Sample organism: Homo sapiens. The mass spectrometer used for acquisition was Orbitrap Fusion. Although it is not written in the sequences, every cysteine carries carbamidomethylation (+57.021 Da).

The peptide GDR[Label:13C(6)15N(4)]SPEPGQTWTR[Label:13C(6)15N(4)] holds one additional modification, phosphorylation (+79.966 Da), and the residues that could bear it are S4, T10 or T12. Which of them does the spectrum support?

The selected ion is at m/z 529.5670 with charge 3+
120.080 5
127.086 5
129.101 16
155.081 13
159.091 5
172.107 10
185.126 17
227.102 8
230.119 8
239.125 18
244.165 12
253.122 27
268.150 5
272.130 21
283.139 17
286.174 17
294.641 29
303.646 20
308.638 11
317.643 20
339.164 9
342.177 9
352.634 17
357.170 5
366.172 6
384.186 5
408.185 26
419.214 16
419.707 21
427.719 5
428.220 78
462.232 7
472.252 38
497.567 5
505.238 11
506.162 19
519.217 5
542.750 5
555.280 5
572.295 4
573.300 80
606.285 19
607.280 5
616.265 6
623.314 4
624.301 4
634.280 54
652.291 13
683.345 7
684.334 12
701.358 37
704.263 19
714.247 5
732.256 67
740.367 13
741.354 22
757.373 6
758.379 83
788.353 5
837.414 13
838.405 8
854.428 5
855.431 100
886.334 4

The site turns out to be S4: GDR[Label:13C(6)15N(4)]S[Phospho]PEPGQTWTR[Label:13C(6)15N(4)]. Localization to S4 is in line with y4 at 573.300, y6 at 758.379 and y7 at 855.431; localization to T10 is not. The ions y4 at 573.300, y6 at 758.379 and y7 at 855.431 fit S4 and not T12.

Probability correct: 99%
What each peak is: 127.086 is internal PG-28 | 155.081 is internal PG | 159.091 is imm W | 185.126 is y1 | 227.102 is internal PE | 253.122 is b5-98^2 | 283.139 is internal PGQ | 286.174 is y2 | 317.643 is b6-98^2 | 339.164 is b3 | 342.177 is y5-18^2 | 366.172 is b7-98^2 | 384.186 is internal PGQT | 408.185 is b4-98 | 419.214 is y7-18^2 | 419.707 is y7-17^2 | 428.220 is y7^2 | 472.252 is y3 | 505.238 is b5-98 | 506.162 is b4 | 573.300 is y4 | 634.280 is b6-98 | 683.345 is y5-18 | 684.334 is y5-17 | 701.358 is y5 | 704.263 is a6 | 714.247 is b6-18 | 732.256 is b6 | 740.367 is y6-18 | 741.354 is y6-17 | 758.379 is y6 | 788.353 is b8-98 | 837.414 is y7-18 | 838.405 is y7-17 | 855.431 is y7 | 886.334 is b8